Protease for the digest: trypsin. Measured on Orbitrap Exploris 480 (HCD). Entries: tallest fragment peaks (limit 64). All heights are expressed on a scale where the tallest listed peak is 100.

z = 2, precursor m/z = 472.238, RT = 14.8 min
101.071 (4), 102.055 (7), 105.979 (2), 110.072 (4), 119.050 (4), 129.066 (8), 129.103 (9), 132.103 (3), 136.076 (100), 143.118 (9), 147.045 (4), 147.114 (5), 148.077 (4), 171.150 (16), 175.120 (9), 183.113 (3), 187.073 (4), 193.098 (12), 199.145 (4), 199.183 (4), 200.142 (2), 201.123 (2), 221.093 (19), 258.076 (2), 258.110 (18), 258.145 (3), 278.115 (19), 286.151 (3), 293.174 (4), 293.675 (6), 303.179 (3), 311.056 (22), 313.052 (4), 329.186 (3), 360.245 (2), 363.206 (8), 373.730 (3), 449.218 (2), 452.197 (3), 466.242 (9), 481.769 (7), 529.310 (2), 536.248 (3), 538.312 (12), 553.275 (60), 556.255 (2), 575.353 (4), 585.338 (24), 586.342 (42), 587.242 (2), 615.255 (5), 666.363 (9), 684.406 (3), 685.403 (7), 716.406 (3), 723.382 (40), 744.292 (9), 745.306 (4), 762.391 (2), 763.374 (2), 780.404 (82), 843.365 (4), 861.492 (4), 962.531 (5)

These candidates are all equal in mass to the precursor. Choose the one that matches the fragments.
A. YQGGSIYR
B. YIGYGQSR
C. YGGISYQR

C

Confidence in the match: 99%
Fragment assignments: Q immonium at 101.071, Y immonium at 136.076, y1 at 175.120, int(IS-H2O) at 183.113, a2 at 193.098, int(IS) at 201.123, b2 at 221.093, int(GIS) at 258.145, b3 at 278.115, y2-NH3 at 286.151, y2 at 303.179, y3-NH3 at 449.218, y3 at 466.242, y4-NH3 at 536.248, y4 at 553.275, y5 at 666.363, y6 at 723.382, y7-H2O at 762.391, y7-NH3 at 763.374, y7 at 780.404